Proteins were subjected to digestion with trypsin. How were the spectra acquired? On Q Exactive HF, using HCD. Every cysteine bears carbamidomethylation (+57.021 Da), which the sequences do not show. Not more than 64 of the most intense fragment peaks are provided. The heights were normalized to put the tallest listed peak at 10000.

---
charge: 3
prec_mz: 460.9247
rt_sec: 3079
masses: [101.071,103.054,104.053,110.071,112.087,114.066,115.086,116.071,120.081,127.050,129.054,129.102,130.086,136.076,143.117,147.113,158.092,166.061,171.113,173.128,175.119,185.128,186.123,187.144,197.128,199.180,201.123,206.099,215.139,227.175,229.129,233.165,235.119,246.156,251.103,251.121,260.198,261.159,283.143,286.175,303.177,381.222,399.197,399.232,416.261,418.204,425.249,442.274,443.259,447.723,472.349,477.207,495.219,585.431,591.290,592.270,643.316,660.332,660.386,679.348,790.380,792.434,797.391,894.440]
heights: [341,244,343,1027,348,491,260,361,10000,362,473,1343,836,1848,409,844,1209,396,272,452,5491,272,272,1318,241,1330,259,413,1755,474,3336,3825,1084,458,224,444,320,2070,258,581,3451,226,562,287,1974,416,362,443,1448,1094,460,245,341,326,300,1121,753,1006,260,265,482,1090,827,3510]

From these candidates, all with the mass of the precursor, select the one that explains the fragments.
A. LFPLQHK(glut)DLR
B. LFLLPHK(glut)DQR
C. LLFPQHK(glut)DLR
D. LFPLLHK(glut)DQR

(B)
Matching b and y ions: 2 for A, 9 for B, 2 for C and 7 for D.

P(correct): 90%
Peak identities:
101.071 → imm(Q)
110.071 → imm(H)
112.087 → imm(R-NH3)
120.081 → imm(F)
158.092 → y1-NH3
175.119 → y1
199.180 → internal LL-CO
227.175 → internal LL
233.165 → a2
235.119 → internal PH
261.159 → b2
303.177 → y2
399.197 → y5++
418.204 → y3
447.723 → y6++
495.219 → internal HK(glut)D
592.270 → internal PHK(glut)D
660.332 → y4
797.391 → y5
894.440 → y6